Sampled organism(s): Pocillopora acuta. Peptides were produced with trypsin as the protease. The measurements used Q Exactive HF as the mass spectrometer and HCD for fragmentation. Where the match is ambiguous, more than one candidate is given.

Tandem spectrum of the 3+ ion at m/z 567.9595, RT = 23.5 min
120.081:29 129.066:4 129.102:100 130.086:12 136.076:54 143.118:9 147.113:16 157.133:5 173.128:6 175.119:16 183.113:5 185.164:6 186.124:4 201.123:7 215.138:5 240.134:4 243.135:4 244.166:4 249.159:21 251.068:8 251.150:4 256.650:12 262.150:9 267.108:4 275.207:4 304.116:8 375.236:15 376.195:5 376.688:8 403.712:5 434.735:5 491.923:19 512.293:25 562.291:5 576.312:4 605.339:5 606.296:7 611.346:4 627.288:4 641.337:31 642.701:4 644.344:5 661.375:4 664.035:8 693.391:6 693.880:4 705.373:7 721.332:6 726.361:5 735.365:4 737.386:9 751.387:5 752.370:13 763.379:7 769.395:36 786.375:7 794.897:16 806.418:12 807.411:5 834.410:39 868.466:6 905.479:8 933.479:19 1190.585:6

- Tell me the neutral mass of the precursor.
  Computed: 1700.857 Da. Method: (m/z − 1.00728) × 3.

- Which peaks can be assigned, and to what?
  175.119 is y(1); 262.150 is y(2); 375.236 is y(3); 512.293 is y(4); 256.650 is y(4)^2+; 641.337 is y(5); 769.395 is y(6); 868.466 is y(7); 434.735 is y(7)^2+; 737.386 is y(13)^2+; 491.923 is y(13)^3+; 794.897 is y(14)^2+; 763.379 is b(7); 834.410 is b(8); 933.479 is b(9); 1190.585 is b(11); 751.387 is y(6)-H2O; 752.370 is y(6)-NH3; 376.195 is y(6)-H2O^2+; 376.688 is y(6)-NH3^2+; 786.375 is y(14)-NH3^2+; 201.123 is a(2); 806.418 is a(8); 905.479 is a(9); 562.291 is prec-NH3^3+; 251.150 is HL internal; 267.108 is EH internal; 120.081 is Imm-F

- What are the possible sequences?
  1) IDGRFSSAVQEHLSR, confident, 99%